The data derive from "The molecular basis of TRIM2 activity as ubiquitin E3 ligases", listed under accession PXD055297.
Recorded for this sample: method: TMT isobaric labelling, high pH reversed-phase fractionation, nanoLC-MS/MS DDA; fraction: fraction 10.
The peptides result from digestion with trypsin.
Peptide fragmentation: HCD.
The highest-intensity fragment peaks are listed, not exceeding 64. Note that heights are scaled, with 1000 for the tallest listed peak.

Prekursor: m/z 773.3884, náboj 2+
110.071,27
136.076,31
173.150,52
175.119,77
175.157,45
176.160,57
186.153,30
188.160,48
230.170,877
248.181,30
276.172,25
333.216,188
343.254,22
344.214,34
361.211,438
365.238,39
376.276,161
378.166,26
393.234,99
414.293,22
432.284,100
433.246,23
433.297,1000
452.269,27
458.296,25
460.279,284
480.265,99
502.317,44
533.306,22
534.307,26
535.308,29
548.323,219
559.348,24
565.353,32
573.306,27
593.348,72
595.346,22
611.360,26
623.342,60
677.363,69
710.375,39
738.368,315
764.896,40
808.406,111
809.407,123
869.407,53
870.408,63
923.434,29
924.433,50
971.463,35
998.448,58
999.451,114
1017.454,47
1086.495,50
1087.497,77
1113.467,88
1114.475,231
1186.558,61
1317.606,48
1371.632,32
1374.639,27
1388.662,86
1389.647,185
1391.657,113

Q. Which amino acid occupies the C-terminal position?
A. Residue: lysine (K).

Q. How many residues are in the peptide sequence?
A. Its length is 9 residues.

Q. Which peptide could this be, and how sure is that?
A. [TMT6plex]-MVYDMEN[Deamidated]GK[TMT6plex] [secure]

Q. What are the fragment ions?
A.
136.076: imm(Y)
230.170: whole tag
333.216: a1
361.211: b1
376.276: y1
378.166: internal-VYD
432.284: a2
433.297: y2
460.279: b2
548.323: y3
595.346: a3
623.342: b3
677.363: y4
710.375: a4
738.368: b4
808.406: y5
869.407: b5
923.434: y6
998.448: b6
1086.495: y7
1113.467: b7

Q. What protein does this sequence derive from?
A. Nicastrin (Ncstn, P57716, Mus musculus), residues 342 to 350.

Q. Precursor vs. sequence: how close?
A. The m/z should be 773.3883 in theory, so the error is +0.1 ppm.